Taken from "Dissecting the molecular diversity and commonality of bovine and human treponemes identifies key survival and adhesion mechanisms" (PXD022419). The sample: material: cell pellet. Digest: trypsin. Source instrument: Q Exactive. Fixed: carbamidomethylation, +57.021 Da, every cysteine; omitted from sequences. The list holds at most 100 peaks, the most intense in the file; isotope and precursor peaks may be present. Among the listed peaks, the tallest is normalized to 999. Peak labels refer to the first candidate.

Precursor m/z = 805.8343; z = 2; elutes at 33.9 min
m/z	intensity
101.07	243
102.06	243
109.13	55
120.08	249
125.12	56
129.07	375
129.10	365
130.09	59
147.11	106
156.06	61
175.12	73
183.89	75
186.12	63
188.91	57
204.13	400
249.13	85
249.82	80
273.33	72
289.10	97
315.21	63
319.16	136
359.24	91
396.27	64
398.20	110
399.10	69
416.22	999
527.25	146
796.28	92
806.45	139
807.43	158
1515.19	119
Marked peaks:
416.22 → y4
204.13 → y2
129.07 → b2
129.10 → y1-H2O
120.08 → imm. F
101.07 → a2
102.06 → imm. E
527.25 → y5-NH3
319.16 → y3
398.20 → y4-H2O
147.11 → y1
289.10 → int. CQ
186.12 → y2-H2O
130.09 → y1-NH3
First choice: GAEFNECQMQPDGK [90%]
Modifications: only the fixed ones | Molecular formula: C65H99N19O25S2 | Calculated mass: 1609.6501 Da | Error: +2.5 ppm | Bonds covered: 5 of 13 | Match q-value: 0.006 | Neutral mass: 1609.654 Da